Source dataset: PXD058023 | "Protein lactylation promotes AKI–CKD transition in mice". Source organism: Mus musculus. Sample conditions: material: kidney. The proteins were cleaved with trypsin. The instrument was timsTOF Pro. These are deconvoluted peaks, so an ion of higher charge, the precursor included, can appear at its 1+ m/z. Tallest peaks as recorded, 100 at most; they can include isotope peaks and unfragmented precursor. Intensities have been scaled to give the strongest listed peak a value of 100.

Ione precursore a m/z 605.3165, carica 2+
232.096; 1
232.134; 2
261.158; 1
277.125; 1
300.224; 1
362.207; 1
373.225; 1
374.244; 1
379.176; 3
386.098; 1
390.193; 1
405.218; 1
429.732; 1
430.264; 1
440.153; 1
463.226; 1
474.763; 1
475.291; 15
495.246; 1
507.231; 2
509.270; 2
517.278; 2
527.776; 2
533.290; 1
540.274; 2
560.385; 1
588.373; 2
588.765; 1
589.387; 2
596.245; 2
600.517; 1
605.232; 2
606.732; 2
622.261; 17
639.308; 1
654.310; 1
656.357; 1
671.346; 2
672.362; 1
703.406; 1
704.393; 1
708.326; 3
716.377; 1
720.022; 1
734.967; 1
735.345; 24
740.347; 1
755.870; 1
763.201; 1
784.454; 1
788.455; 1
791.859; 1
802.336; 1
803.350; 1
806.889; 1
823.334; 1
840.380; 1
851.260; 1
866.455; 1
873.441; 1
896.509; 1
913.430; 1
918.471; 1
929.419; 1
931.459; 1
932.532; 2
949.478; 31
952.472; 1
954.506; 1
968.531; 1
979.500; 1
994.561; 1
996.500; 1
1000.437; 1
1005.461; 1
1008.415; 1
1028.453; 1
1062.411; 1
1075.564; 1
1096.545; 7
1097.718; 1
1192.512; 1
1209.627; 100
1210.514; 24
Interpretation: IFK[+86.0368]IDQM[+15.9949]GR
Conf.: very likely
Lower-ranked matches: none
Chemical formula: C53H88N14O16S
Calculated monoisotopic mass: 1208.6223 Da
Precursor error: -3.2 ppm
Matched intensity: 68%
Cleavages seen: 6 of 8
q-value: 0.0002
Organism: Mus musculus
Peaks accounted for:
b2 261.158
y3 379.176
b3 475.291
y4 507.231
b4 588.373
y5 622.261
y6-64 671.346
b5 703.406
y6 735.345
y7-18 931.459
y7 949.478
y8 1096.545
parent 1209.627